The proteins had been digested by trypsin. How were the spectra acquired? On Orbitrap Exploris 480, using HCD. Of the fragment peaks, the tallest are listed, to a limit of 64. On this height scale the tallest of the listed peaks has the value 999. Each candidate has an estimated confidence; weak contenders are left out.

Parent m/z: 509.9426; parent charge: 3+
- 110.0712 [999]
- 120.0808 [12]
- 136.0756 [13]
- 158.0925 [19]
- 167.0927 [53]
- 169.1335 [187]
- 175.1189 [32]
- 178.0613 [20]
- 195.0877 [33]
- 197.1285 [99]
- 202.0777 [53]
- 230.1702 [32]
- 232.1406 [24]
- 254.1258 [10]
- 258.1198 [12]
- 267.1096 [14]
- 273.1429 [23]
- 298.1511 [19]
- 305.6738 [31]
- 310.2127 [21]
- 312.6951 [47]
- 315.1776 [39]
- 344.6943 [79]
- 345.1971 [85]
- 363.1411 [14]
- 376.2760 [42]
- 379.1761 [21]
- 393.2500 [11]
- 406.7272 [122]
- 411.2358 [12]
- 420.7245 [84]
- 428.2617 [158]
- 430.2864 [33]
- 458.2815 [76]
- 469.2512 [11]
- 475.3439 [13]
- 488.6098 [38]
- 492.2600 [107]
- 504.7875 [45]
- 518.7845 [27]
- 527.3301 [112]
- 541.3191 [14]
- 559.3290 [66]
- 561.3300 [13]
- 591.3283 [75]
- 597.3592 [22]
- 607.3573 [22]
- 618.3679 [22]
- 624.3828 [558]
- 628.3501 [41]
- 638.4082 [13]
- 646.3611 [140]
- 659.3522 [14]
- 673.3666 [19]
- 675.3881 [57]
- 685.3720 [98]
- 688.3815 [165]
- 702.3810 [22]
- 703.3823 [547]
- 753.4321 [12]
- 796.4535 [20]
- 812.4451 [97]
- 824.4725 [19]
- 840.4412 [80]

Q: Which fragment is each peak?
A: y1 +R = 175.12 | y2 +G = 232.14 | y3 +M(+15.99) = 379.18 | y4 +I = 492.26 | y5 +V = 591.33 | y6 +P = 688.38 | y6^2 = 344.69 | b1 +(+229.16)-D = 345.20 | b2 +I = 458.28 | b3 +T = 559.33 | b4 +S = 646.36 | b5 +G = 703.38 | b6 +H = 840.44 | b6^2 = 420.72 | b7^2 +P = 469.25 | b8^2 +V = 518.78 | y1-17 = 158.09 | y3-64 = 315.18 | y4-64 = 428.26 | y5-64 = 527.33 | y6-64 = 624.38 | y6-64^2 = 312.70 | b3-18 = 541.32 | b4-18 = 628.35 | b5-18 = 685.37 | a2 = 430.29 | a4 = 618.37 | a5 = 675.39 | a6 = 812.45 | precursor-64^3 = 488.61 | internal-GH-28 = 167.09 | internal-PV-28 = 169.13 | internal-GH = 195.09 | internal-PV = 197.13 | internal-PVI = 310.21 | imm(H) = 110.07 | cleaved tag = 230.17

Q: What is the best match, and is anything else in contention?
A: (+229.16)-DITSGHPVIM(+15.99)GR
ID confidence: 99%